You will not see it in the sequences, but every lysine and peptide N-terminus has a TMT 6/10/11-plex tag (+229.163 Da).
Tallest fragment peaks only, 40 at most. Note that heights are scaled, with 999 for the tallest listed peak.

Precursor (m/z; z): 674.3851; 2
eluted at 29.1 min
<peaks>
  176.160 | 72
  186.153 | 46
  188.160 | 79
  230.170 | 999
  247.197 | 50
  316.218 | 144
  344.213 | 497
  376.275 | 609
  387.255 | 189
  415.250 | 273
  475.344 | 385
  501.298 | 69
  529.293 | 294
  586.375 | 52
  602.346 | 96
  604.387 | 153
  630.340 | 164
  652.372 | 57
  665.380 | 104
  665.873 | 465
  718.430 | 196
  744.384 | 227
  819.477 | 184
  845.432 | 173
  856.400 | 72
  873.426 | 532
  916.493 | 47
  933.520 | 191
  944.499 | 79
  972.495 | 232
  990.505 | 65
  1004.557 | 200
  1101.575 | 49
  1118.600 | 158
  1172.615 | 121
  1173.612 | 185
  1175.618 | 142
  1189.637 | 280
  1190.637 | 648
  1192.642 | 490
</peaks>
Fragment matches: 376.275: y1; 475.344: y2; 604.387: y3; 718.430: y4; 819.477: y5; 933.520: y6; 1004.557: y7; 344.213: b1; 415.250: b2; 529.293: b3; 630.340: b4; 744.384: b5; 873.426: b6; 972.495: b7; 586.375: y3-H2O; 916.493: y6-NH3; 856.400: b6-NH3; 316.218: a1; 387.255: a2; 501.298: a3; 602.346: a4; 845.432: a6; 944.499: a7; 665.380: prec-H2O++; 665.873: prec-NH3++; 230.170: whole tag
Call: NANTNEVK [confident]
PTMs: only the fixed ones
Elemental formula: C51[13C]8H100N14[15N]2O19
Share of listed intensity explained: 73%
Bond coverage: 7 of 7
Source protein: DnaJ homolog shv (shv, Q9VPQ2)
Location: 35-42
Protein's organism: Drosophila melanogaster
Precursor neutral mass: 1346.756 Da

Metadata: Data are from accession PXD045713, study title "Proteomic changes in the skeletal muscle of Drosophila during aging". The biological material was derived from Drosophila melanogaster. Experimental condition: run type: fraction series; strain: w1118; material: thorax (skeletal muscle), male; mixed conditions: age 1 week and 8 weeks; fraction: 7. Protein digestion was performed with trypsin. Peptides were fragmented with HCD and the spectra were recorded on Orbitrap Fusion.